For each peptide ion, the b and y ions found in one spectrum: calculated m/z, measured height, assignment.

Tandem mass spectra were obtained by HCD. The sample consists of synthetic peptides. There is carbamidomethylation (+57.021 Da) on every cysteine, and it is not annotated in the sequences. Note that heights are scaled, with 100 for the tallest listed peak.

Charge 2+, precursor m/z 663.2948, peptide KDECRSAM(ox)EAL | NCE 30
132.102	6	y1
203.139	7	y2
244.129	10	b2
332.182	2	y3
373.172	5	b3
424.190	2	b7^2+
497.708	13	b8^2+
562.229	53	b9^2+
597.748	100	b10^2+
689.304	4	b5
776.336	2	b6
847.373	6	b7
953.418	7	y8
994.408	5	b8
1082.460	11	y9
1123.451	3	b9
1197.487	15	y10

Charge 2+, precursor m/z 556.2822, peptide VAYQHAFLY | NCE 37
171.113	42	b2
182.081	100	y1
295.165	23	y2
300.150	8	b5^2+
334.176	12	b3
335.669	8	b6^2+
462.235	6	b4
599.294	27	b5
650.330	11	y5
670.331	64	b6
778.388	1	y6
817.399	28	b7
930.483	3	b8
941.452	3	y7
1012.489	3	y8

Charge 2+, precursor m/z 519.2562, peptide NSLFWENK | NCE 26
147.113	13	y1
202.082	26	b2
261.156	14	y2
315.166	49	b3
390.198	9	y3
576.278	27	y4
723.346	100	y5
836.430	17	y6

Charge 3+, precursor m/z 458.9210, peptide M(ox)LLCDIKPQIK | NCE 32
147.113	14	y1
243.158	5	y4^2+
260.197	10	y2
261.127	7	b2
307.205	5	y5^2+
363.747	17	y6^2+
374.211	7	b3
388.255	3	y3
421.261	5	y7^2+
485.308	100	y4
494.254	1	b8^2+
501.276	35	y8^2+
534.241	1	b4
557.818	23	y9^2+
613.403	17	y5
649.268	2	b5
726.487	6	y6
762.352	1	b6
841.514	10	y7
1001.545	5	y8

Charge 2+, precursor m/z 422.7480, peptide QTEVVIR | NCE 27
175.119	43	y1
230.114	5	b2
288.203	47	y2
387.271	100	y3
486.340	61	y4
615.382	79	y5
716.430	22	y6

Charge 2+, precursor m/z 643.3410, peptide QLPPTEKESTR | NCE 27
175.119	1	y1
242.150	7	b2
339.203	2	b3
363.199	1	y3
474.243	3	y8^2+
492.241	1	y4
522.770	100	y9^2+
579.312	2	y10^2+
620.336	1	y5
850.427	1	y7
947.479	5	y8
1044.532	25	y9

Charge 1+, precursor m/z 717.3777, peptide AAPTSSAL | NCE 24
203.139	1	y2
240.134	1	b3
290.171	1	y3
341.182	6	b4
377.203	2	y4
428.214	7	b5
478.251	1	y5
515.246	12	b6
575.304	100	y6
586.283	34	b7
646.341	2	y7

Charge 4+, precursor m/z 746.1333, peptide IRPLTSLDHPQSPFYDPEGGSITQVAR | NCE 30
175.119	5	y1
246.156	4	y2
270.192	3	b2
345.224	5	y3
473.283	6	y4
517.293	3	b9^2+
557.796	33	y11^2+
574.331	33	y5
615.310	1	y12^2+
623.316	1	b16^3+
629.849	7	b11^2+
655.667	1	b17^3+
673.365	18	b12^2+
687.415	9	y6
721.891	2	b13^2+
774.447	8	y7
795.425	37	b14^2+
831.468	12	y8
876.957	18	b15^2+
888.490	41	y9
896.520	6	b8
926.447	4	y17^2+
934.471	100	b16^2+
1017.532	11	y10
1033.579	15	b9
1047.518	6	b18^2+
1076.029	1	b19^2+
1104.540	1	b20^2+
1114.585	9	y11
1258.690	1	b11
1345.722	1	b12

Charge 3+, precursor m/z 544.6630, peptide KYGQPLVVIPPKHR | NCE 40
175.119	89	y1
269.166	11	y4^2+
287.653	3	b5^2+
312.178	6	y2
317.693	24	y5^2+
344.195	5	b6^2+
440.273	5	y3
477.246	17	b4
537.326	43	y4
574.298	4	b5
634.378	100	y5
687.382	19	b6
747.462	15	y6
786.451	24	b7
846.531	12	y7
885.519	13	b8

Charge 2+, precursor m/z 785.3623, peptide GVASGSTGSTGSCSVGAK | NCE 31
147.113	16	y1
157.097	20	b2
218.150	9	y2
228.134	18	b3
275.171	54	y3
315.166	10	b4
374.240	14	y4
461.272	10	y5
560.267	7	b7
621.302	18	y6
707.317	10	y16^2+
708.334	15	y7
765.356	60	y8
866.404	28	y9
953.436	38	y10
1010.457	100	y11
1111.505	36	y12
1198.537	18	y13
1255.558	28	y14
1342.590	21	y15

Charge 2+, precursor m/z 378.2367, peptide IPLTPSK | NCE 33
147.113	56	y1
211.144	76	b2
234.145	1	y2
324.228	16	b3
432.245	100	y4
545.329	93	y5
609.361	1	b6